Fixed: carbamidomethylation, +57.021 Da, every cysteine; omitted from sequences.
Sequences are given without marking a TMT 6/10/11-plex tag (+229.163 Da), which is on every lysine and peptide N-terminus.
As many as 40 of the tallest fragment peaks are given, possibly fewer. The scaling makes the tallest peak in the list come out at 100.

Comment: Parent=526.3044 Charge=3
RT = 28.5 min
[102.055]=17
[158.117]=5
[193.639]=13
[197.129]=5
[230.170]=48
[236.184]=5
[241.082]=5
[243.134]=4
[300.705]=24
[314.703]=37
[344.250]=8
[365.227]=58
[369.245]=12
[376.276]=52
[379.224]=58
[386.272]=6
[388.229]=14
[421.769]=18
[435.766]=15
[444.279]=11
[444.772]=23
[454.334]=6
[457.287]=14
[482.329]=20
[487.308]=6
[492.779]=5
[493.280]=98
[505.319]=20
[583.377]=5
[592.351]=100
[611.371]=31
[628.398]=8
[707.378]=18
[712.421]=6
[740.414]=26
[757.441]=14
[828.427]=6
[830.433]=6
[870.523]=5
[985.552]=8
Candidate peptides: {"RLEELN[+0.9840]SEK": 0.99}
Error: +2.5 ppm
Explained intensity: 72%
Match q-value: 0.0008
Organism: Mus musculus
Neutral mass: 1575.891 Da
Residues whose order the peaks leave open: L2-E3
Ion assignments: 592.351 (y3+); 493.280 (b6++); 379.224 (b4++); 376.276 (y1+); 230.170 (intact tag); 314.703 (b3++); 611.371 (b3-NH3+); 740.414 (b4-NH3+); 482.329 (b2-NH3+); 505.319 (y2+); 707.378 (y4+); 102.055 (E immonium); 435.766 (b5++); 757.441 (b4+); 193.639 (b1++); 628.398 (b3+); 985.552 (b6+); 386.272 (b1+); 487.308 (y2-H2O+); 870.523 (b5+); 243.134 (internal LE)

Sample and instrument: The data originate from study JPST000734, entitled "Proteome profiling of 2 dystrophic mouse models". Sample from Mus musculus. The peptides come from proteins digested with trypsin. Spectra from Q Exactive, fragmentation method HCD.